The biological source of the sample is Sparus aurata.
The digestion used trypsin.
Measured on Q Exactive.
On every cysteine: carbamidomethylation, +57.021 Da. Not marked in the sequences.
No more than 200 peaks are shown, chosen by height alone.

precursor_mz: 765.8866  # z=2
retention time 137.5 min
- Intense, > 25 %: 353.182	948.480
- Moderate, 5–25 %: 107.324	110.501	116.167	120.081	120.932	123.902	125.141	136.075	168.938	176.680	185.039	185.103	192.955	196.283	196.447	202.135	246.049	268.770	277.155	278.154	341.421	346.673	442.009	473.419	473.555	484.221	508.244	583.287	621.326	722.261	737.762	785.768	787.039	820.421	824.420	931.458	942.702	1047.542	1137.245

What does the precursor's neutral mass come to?
Neutral mass: 1529.759 Da; formula: (m/z − 1.00728) × 2.

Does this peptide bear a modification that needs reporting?
Yes. The peptide carries the following: cyclisation to pyroglutamate on the N-terminus.

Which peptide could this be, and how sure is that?
[Gln->pyro-Glu]-QLQMVQAQLTEMK (secure, 99%)

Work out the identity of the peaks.
278.15 is y2, 508.24 is y4, 621.33 is y5, 820.42 is y7, 948.48 is y8, 1047.54 is y9, 353.18 is b3, 484.22 is b4, 583.29 is b5, 931.46 is y8-NH3

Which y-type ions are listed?
y2, y4, y5, y7, y8 and y9.